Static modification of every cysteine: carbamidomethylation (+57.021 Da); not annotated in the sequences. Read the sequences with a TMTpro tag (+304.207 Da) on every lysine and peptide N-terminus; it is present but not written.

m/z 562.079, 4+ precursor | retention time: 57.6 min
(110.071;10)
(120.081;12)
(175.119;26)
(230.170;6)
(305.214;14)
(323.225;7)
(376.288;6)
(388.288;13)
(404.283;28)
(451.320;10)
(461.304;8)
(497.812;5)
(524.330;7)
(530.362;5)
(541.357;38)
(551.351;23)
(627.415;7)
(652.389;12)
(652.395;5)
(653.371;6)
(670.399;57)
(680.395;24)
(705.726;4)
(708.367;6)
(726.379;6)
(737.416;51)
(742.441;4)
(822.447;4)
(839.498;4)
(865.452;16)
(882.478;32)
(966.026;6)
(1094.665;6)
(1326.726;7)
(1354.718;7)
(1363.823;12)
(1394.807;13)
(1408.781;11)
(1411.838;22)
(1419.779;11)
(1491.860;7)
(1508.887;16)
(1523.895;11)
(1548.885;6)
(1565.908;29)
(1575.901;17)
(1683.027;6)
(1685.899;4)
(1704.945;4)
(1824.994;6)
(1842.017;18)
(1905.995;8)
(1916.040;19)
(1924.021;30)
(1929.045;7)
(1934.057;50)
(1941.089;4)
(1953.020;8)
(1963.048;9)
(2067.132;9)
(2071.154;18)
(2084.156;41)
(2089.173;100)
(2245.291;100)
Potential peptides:
#1 VFEGPPKPDEPLRR (high, 99%)
Modifications: only the fixed ones
Chemical formula: C90[13C]14H167N23[15N]4O27
Calculated monoisotopic mass: 2244.2876 Da
Matched intensity: 59%
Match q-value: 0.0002
Residues whose order the peaks leave open: P6-K7, P8-D9, P11-R13
Marked peaks: 120.081 -> immonium F, 175.119 -> y1, 305.214 -> cleaved tag, 376.288 -> a1, 404.283 -> b1, 524.330 -> y4-NH3, 530.362 -> internal PK, 541.357 -> y4, 551.351 -> b2, 627.415 -> internal PPK, 652.389 -> y5-H2O, 652.395 -> a3, 653.371 -> y5-NH3, 670.399 -> y5, 680.395 -> b3, 708.367 -> internal PDEPLR, 737.416 -> b4, 742.441 -> internal PKPD, 839.498 -> internal PPKPD, 865.452 -> y7-NH3, 882.478 -> y7, 1363.823 -> b7, 1394.807 -> y9-NH3, 1411.838 -> y9, 1491.860 -> y10-NH3, 1508.887 -> y10, 1548.885 -> y11-NH3, 1565.908 -> y11, 1575.901 -> b9, 1704.945 -> b10, 1824.994 -> y13-NH3, 1842.017 -> y13, 2245.291 -> precursor

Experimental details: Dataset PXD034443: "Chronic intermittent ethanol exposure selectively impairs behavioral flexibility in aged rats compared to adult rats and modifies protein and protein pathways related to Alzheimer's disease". Sample organism: Rattus norvegicus. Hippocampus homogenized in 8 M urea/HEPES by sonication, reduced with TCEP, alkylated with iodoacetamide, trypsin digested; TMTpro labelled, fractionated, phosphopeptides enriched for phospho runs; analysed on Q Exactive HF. Recorded for this sample: material: hippocampus; time: young adult (8 weeks old at start); tmt mix: ethanol gavage and water gavage rats; fraction: 7. Protein digestion was performed with trypsin. Note that the instrument was Q Exactive HF.